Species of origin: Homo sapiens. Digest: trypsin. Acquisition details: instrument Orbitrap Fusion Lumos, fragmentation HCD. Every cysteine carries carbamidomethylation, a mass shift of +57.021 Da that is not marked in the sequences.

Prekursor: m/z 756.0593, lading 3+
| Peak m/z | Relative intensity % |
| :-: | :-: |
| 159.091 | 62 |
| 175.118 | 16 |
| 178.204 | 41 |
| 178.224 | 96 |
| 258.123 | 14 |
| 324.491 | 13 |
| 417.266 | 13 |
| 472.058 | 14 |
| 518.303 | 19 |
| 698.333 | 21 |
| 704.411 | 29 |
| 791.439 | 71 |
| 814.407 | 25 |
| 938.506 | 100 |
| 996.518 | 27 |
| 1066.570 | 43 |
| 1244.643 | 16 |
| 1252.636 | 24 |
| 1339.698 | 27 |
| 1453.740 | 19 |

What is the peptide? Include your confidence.
WAQLSEVLSWQFSSVTK(gg)R (99%)

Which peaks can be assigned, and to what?
159.091 → W immonium
175.118 → y1
258.123 → b2
518.303 → y3
704.411 → y5
791.439 → y6
814.407 → b7
938.506 → y7
996.518 → b9-H2O
1066.570 → y8
1252.636 → y9
1339.698 → y10

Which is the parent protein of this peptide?
Signal transducer and activator of transcription 1-alpha/beta (STAT1, P42224), residues 495 to 512.

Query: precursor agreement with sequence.
Theoretical m/z 756.0587; mass error +0.8 ppm.